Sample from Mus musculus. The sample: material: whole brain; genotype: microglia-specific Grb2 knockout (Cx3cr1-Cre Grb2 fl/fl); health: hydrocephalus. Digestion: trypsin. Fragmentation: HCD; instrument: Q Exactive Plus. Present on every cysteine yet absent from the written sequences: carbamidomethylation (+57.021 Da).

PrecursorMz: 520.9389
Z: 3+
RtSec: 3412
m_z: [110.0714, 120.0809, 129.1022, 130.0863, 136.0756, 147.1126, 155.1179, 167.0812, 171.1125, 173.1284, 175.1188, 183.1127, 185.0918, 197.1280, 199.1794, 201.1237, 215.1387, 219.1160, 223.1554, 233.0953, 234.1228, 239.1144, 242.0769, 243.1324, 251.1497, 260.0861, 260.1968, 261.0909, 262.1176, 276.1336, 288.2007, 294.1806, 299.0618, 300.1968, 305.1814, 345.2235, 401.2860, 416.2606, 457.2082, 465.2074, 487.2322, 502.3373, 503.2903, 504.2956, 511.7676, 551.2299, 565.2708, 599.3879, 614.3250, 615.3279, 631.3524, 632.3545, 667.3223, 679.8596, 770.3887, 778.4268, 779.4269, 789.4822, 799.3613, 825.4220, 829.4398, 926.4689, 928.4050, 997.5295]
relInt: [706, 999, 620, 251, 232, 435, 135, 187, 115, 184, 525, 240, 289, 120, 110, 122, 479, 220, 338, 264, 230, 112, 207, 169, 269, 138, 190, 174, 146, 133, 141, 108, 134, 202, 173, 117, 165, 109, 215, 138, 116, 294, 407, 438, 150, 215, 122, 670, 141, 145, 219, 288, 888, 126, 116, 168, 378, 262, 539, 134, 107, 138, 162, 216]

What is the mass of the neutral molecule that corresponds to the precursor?
M = (m/z − 1.00728) × 3 = 1559.795 Da.

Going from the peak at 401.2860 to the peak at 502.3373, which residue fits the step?
It works out to 101.0513, which fits threonine (T) (residue mass 101.0477).

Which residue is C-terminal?
That is arginine (R).

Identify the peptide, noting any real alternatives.
VPEHTPADDPTLLR 0.99

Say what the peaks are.
| m/z | ion |
|---|---|
| 110.0714 | imm. H |
| 175.1188 | y1 |
| 197.1280 | b2 |
| 288.2007 | y2 |
| 300.1968 | y5++ |
| 401.2860 | y3 |
| 502.3373 | y4 |
| 599.3879 | y5 |
| 829.4398 | y7 |
| 997.5295 | y9 |

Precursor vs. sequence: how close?
Theoretical m/z 520.9387; mass error +0.3 ppm.